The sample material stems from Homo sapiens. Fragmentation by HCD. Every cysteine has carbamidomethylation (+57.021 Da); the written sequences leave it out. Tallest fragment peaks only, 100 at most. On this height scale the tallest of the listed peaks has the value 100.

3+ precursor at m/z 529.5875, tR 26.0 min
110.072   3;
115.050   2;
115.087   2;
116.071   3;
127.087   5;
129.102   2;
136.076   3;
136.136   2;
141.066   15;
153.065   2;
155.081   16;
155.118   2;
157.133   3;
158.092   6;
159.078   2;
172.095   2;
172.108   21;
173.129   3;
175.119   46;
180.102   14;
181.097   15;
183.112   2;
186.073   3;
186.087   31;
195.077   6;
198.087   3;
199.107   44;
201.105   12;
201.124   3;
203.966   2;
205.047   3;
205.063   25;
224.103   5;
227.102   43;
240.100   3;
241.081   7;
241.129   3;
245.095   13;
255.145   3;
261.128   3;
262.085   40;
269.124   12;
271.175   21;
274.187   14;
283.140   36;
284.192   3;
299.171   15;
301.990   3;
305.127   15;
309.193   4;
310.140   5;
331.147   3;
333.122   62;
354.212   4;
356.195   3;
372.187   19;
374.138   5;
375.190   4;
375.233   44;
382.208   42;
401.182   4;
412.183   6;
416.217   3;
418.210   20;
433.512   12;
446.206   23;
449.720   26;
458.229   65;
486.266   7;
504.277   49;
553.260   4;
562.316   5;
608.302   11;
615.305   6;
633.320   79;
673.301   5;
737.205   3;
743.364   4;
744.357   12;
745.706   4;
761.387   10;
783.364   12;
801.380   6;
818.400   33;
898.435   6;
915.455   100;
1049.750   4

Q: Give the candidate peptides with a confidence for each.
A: GGAIM[Oxidation]PEPGQEETVR (prob. 99%)

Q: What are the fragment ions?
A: y1 +R (175.12) | y2 +V (274.19) | y3 +T (375.23) | y4 +E (504.28) | y5 +E (633.32) | y7 +GQ (818.40) | y8 +P (915.46) | y8^2 (458.23) | b2 +GG (115.05) | b3 +A (186.09) | b4 +I (299.17) | b5 +M[Oxidation] (446.21) | y4-18 (486.27) | y5-18 (615.31) | y6-18 (743.36) | y6-17 (744.36) | y6-18^2 (372.19) | y7-17 (801.38) | y8-17^2 (449.72) | b5-64 (382.21) | b7-64 (608.30) | a3 (158.09) | a4 (271.18) | a5 (418.21) | internal-PG-28 (127.09) | internal-PG (155.08) | internal-TV-28 (173.13) | internal-TV-18 (183.11) | internal-PE-28 (199.11) | internal-TV (201.12) | internal-PE (227.10) | internal-M[Oxidation]P (245.10) | internal-IM[Oxidation] (261.13) | internal-PGQ (283.14) | internal-M[Oxidation]PE (374.14) | internal-EPGQ (412.18)

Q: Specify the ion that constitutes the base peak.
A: The annotation at m/z 915.455 is y8, which stands for the last 8 residues (PGQEETVR), charge 1+.

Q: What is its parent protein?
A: Thyroid receptor-interacting protein 6 (TRIP6, Q15654), residues 403 to 417.